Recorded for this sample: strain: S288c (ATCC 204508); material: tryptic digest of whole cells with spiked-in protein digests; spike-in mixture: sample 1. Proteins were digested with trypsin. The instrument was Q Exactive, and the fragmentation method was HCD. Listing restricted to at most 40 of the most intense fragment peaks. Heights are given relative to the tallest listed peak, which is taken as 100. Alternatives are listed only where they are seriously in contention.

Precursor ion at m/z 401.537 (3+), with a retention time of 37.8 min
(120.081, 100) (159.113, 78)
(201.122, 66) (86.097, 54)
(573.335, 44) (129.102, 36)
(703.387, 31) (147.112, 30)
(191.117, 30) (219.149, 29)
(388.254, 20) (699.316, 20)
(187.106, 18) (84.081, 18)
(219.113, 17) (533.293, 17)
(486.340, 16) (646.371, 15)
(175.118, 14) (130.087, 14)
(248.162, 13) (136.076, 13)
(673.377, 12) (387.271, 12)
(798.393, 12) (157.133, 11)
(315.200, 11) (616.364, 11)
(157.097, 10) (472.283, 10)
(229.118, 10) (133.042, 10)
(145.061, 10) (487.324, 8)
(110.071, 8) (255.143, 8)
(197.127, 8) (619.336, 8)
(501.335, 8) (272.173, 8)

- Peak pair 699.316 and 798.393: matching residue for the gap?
  The gap amounts to 99.077; the matching residue is valine (V) at residue mass 99.068.

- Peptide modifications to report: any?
  Yes. Mods: carbamidomethylation on C7.

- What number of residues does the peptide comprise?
  11 residues long.

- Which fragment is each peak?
  84.08 (Imm-K-NH3) | 110.07 (Imm-H) | 120.08 (Imm-F) | 129.10 (y1-H2O+) | 130.09 (y1-NH3+) | 133.04 (Imm-C(cam)) | 147.11 (y1+) | 159.11 (a2+) | 187.11 (b2+) | 191.12 (int AF-CO) | 201.12 (y2-NH3+) | 219.11 (int AF) | 315.20 (y3+) | 699.32 (y6+) | 798.39 (y7+)

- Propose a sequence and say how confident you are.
  SVAFVSC[Carbamidomethyl]HPAK
P(correct): 99%
Not ruled out: none